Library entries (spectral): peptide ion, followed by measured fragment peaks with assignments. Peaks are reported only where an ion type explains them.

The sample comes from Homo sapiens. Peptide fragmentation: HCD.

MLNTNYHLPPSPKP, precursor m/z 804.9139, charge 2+
1. 104.05; 9 (imm M)
2. 110.07; 14 (imm H)
3. 116.07; 8 (y_1)
4. 136.08; 6 (imm Y)
5. 217.14; 39 (a_2)
6. 226.16; 81 (y_2-H2O)
7. 244.17; 10 (y_2)
8. 245.13; 16 (b_2)
9. 341.22; 18 (y_3)
10. 359.17; 10 (b_3)
11. 507.29; 30 (y_5-H2O)
12. 525.30; 10 (y_5)
13. 622.36; 100 (y_6)
14. 682.85; 13 (y_12++)
15. 735.44; 13 (y_7)
16. 846.39; 8 (a_7)
17. 872.50; 9 (y_8)
18. 874.38; 21 (b_7)
19. 970.45; 11 (b_8-NH3)
20. 987.47; 51 (b_8)
21. 1035.56; 9 (y_9)
22. 1149.61; 6 (y_10)
23. 1268.61; 8 (b_11)
24. 1364.70; 10 (y_12)
Estimated probability: 99%

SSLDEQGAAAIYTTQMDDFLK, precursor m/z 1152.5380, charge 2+
1. 102.06; 7 (imm E)
2. 120.08; 29 (imm F)
3. 129.10; 39 (y_1-H2O)
4. 130.09; 12 (y_1-NH3)
5. 147.11; 18 (y_1)
6. 229.12; 12 (internal-LD)
7. 245.08; 9 (internal-DE)
8. 258.11; 10 (internal-EQ)
9. 270.15; 12 (b_3-H2O)
10. 373.14; 10 (internal-DEQ)
11. 403.18; 14 (b_4)
12. 522.29; 14 (y_4)
13. 532.22; 10 (b_5)
14. 637.32; 14 (y_5)
15. 643.26; 29 (b_6-NH3)
16. 771.32; 10 (b_8-NH3)
17. 788.35; 10 (b_8)
18. 859.37; 10 (b_9)
19. 912.40; 15 (b_10-H2O)
20. 930.41; 17 (b_10)
21. 997.46; 14 (y_8)
22. 1098.51; 54 (y_9)
23. 1261.58; 100 (y_10)
24. 1374.66; 48 (y_11)
25. 1445.70; 45 (y_12)
26. 1516.74; 72 (y_13)
27. 1644.79; 47 (y_15)
Estimated probability: 99%